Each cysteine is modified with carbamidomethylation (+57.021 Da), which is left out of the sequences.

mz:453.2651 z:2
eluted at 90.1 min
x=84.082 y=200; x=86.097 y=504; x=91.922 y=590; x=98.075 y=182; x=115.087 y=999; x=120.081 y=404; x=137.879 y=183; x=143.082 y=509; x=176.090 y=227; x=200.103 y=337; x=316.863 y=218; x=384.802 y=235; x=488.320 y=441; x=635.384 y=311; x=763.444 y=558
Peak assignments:
488.32 → y4
635.38 → y5 +F
763.44 → y7 +GA
143.08 → b2 +AA
200.10 → b3 +G
115.09 → a2
86.10 → L/I immonium
120.08 → F immonium
Plausible peptides:
1) AAGAFSLLR [firm]
Mods: none | Molecular formula: C41H68N12O11 | Theoretical neutral mass: 904.5131 Da | Mass error: +2.9 ppm | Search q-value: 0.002 | Organism: Homo sapiens | Measured neutral mass: 904.516 Da

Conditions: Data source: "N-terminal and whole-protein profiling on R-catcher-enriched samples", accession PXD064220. Source organism: Homo sapiens. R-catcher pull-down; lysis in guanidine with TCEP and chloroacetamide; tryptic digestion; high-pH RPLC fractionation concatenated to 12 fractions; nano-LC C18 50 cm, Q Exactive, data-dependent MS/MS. Experimental condition: material: cell line lysate, R-catcher-enriched proteins; treatment: R-catcher pull-down (N-terminal arginylation binder); extract: whole-protein tryptic digest, high-pH RPLC fractionated; fraction: high-pH fraction 03. The digest was prepared with trypsin. Peptides were fragmented with HCD and the spectra were recorded on Q Exactive.